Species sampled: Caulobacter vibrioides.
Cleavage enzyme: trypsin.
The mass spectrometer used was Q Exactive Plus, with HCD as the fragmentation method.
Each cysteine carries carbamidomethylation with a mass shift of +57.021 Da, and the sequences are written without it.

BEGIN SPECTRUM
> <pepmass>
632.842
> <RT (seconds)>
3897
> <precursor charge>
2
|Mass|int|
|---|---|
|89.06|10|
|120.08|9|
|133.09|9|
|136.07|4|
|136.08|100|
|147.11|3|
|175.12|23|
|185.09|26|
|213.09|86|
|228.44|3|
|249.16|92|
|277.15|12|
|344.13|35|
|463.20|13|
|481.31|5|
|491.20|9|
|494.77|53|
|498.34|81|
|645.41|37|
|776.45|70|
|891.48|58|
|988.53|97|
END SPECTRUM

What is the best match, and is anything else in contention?
LYPDMFPLIR (secure)

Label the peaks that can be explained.
* 175.12 = y1
* 498.34 = y4
* 645.41 = y5
* 776.45 = y6
* 891.48 = y7
* 988.53 = y8
* 494.77 = y8^2
* 277.15 = b2
* 481.31 = y4-NH3
* 249.16 = a2
* 185.09 = int PD-CO
* 213.09 = int PD
* 344.13 = int PDM
* 491.20 = int PDMF
* 120.08 = F immonium
* 136.08 = Y immonium